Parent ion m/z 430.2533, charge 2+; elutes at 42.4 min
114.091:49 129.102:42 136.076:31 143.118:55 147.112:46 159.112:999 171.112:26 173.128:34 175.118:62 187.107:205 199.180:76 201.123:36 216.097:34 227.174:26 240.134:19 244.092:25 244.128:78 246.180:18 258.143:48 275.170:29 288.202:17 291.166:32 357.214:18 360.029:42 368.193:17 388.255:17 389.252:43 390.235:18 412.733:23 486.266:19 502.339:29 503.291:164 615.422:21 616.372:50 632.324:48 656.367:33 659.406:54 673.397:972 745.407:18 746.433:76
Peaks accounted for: a2 = 159.112; y6 = 673.397; b2 = 187.107; y4 = 503.291; b3 = 244.128; y1 = 175.118; int. GL-28 = 143.118; y5 = 616.372; y3 = 389.252; int. NT = 216.097; y6-17 = 656.367; int. GL = 171.112; y4-17 = 486.266; b4 = 357.214; y2 = 288.202
Candidate peptides:
  SVGLNTIR | 99%
Elemental formula: C36H66N12O12
Theoretical neutral mass: 858.4923 Da
Species: Marchantia polymorpha
Neutral mass: 858.492 Da
Stretches of unproven order: S1-V2

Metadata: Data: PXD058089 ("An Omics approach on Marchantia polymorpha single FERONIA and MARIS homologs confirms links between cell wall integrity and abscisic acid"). Species: Marchantia polymorpha. Conditions of this sample: run type: fraction series; material: thallus with rhizoids; pooled conditions: Tak-1, Tak-2, Mpfer-1, Mpmri-1; extract: strong cation exchange fractionation; fraction: SCX fraction 6. enzyme=trypsin. Which instrument and fragmentation? Q Exactive Plus and HCD.